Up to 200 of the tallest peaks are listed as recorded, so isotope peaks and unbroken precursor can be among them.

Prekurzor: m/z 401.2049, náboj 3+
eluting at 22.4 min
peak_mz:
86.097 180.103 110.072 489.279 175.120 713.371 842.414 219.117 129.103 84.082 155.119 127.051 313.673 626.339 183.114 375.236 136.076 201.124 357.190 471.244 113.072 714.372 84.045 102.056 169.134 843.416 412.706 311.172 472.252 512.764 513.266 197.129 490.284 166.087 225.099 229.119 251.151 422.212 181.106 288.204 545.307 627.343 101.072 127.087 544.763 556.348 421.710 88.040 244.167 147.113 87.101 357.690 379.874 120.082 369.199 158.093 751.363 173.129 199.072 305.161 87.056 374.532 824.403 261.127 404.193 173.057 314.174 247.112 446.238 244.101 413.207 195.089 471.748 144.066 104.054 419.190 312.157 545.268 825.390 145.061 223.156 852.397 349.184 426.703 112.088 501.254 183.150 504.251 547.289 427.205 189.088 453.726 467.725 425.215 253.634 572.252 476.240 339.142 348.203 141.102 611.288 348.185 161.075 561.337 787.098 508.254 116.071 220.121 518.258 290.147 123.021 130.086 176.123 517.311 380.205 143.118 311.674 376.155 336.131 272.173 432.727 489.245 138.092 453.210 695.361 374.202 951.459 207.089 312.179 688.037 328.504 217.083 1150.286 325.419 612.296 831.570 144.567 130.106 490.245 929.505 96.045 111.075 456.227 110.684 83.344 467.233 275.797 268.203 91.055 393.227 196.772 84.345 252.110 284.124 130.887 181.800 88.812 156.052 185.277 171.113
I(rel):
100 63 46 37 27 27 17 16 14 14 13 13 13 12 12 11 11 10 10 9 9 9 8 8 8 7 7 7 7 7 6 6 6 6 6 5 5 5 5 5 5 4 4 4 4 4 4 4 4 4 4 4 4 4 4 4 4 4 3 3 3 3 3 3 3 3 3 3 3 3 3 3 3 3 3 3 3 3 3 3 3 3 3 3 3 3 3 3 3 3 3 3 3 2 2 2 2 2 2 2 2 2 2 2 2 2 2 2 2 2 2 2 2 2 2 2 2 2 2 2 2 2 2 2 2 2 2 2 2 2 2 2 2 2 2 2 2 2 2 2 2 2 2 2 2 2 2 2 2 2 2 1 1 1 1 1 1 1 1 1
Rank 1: LM[Oxidation]VESHNSLR - confident
Modified residues: oxidation on M2; Calculated monoisotopic mass: 1200.5921 Da; Error: +0.6 ppm; Share of listed intensity explained: 58%; Protein: Galactokinase 1 (galk1, A0A8C4ERE9); Location: 306-315; Species: Dicentrarchus labrax; Order not fixed by the main ion series: none
Fragment matches:
86.097: imm(L/I)
110.072: imm(H)
489.279: y4
175.120: y1
713.371: y6
842.414: y7
219.117: M[Oxidation]V-CO internal
313.673: y5++
626.339: y5
183.114: SL-H2O internal
375.236: y3
201.124: SL internal
357.190: y6++
471.244: y8++
714.372: y6 13C
84.045: imm(E-H2O)
102.056: imm(E)
843.416: y7 13C
412.706: y7-H2O++
512.764: y9-CH4SO++
513.266: y9-CH4SO++ 13C
197.129: b2-CH4SO
490.284: y4 13C
225.099: SH internal
229.119: VE internal
288.204: y2
627.343: y5 13C
544.763: y9++
421.710: y7++
87.101: imm(L/I) 13C
357.690: y6++ 13C
379.874: p-CH4SO+++
158.093: y1-NH3
173.129: SL-CO internal
199.072: ES-H2O internal
305.161: y5-NH3++
87.056: imm(N)
824.403: y7-H2O
261.127: b2
314.174: y5++ 13C
247.112: M[Oxidation]V internal
413.207: y7-H2O++ 13C
471.748: y8++ 13C
104.054: imm(M)
545.268: y9++ 13C
825.390: y7-NH3
112.088: imm(R-NH3)
189.088: ES-CO internal
339.142: SHN internal
348.185: y6-H2O++
220.121: M[Oxidation]V-CO internal 13C
176.123: y1 13C
380.205: p-CH4SO+++ 13C
376.155: M[Oxidation]VE internal
453.210: VESH internal
695.361: y6-H2O
207.089: SH-H2O internal
217.083: ES internal
111.075: imm(H) 13C
252.110: HN internal

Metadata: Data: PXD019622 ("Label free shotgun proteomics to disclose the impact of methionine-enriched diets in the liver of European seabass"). The sample analysed here came from Dicentrarchus labrax. Cleaved with trypsin. The peptides were measured on Q Exactive.